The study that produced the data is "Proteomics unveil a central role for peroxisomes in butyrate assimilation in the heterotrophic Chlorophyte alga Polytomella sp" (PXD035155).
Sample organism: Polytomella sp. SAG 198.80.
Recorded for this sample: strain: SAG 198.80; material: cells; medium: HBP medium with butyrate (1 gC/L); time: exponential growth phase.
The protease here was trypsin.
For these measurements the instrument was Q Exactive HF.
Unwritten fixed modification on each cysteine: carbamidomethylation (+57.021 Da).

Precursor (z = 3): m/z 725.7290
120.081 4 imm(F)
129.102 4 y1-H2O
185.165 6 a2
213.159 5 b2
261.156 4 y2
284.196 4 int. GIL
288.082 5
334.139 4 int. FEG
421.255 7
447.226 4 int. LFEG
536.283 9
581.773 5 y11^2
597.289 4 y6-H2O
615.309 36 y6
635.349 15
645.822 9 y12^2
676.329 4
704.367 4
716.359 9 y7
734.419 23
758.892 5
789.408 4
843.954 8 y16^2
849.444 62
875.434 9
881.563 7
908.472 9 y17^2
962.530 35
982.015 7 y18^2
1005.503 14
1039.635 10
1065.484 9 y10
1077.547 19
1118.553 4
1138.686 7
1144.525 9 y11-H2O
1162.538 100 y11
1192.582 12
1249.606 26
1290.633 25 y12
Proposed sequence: VLFEGILLKPSM[Dioxidation]VTPGAENK (prob. 0.90)
Formula: C98H163N23O30S | Theoretical neutral mass: 2174.1657 Da | Precursor error: -0.2 ppm | Bond coverage: 9 of 19 | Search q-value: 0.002 | Source protein: Fructose-bisphosphate aldolase (PPAR00522_LOCUS4779, A0A7S0USX9) | Position in protein: 81-100 | Observed mass: 2174.165 Da | Residues the ladder does not order: V1-L2, G5-L8, S11-V13, P15-E18, N19-K20